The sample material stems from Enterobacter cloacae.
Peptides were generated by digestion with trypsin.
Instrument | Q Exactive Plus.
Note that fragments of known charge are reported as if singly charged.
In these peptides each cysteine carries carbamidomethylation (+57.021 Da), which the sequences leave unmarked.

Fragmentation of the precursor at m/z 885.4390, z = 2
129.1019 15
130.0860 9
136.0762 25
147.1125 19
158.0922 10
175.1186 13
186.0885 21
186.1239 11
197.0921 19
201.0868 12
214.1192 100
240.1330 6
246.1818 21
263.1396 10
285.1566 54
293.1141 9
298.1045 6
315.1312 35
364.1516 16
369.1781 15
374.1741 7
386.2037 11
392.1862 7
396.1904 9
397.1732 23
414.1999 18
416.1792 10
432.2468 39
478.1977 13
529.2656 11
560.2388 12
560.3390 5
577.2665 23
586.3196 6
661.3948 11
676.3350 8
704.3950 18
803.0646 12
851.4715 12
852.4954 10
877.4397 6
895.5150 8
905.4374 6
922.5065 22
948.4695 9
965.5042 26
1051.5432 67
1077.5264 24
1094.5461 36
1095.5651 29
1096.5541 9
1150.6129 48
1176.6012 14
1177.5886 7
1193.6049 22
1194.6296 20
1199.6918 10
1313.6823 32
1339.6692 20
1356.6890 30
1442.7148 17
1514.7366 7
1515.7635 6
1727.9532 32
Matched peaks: 147.1125 is y1 +K, 246.1818 is y2 +V, 432.2468 is y4 +GE, 704.3950 is y6 +TK[+43.0058], 851.4715 is y7 +F, 965.5042 is y8 +N, 1094.5461 is y9 +E, 1193.6049 is y10 +V, 1356.6890 is y11 +Y, 214.1192 is b2 +VN, 285.1566 is b3 +A, 414.1999 is b4 +E, 577.2665 is b5 +Y, 676.3350 is b6 +V, 129.1019 is y1-H2O, 130.0860 is y1-NH3, 586.3196 is y5-NH3, 948.4695 is y8-NH3, 1077.5264 is y9-NH3, 1176.6012 is y10-NH3, 1339.6692 is y11-NH3, 197.0921 is b2-NH3, 396.1904 is b4-H2O, 397.1732 is b4-NH3, 560.2388 is b5-NH3, 186.1239 is a2, 386.2037 is a4, 158.0922 is NA-CO internal, 186.0885 is NA internal, 201.0868 is AE internal, 263.1396 is YV internal, 293.1141 is EY internal, 315.1312 is NAE internal, 364.1516 is AEY internal, 374.1741 is EYV-H2O internal, 392.1862 is EYV internal, 478.1977 is NAEY internal, 136.0762 is immonium Y, 1095.5651 is y9 13C, 1096.5541 is y9 13C2, 1177.5886 is y10-NH3 13C
Match: VNAEYVENFTK[+43.0058]GEVK (85%); or anything else (15%)
Modifications: carbamylation on K11 | Formula: C78H120N20O27 | Theoretical neutral mass: 1768.8632 Da | Mass error: +0.2 ppm | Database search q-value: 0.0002 | Observed mass: 1768.863 Da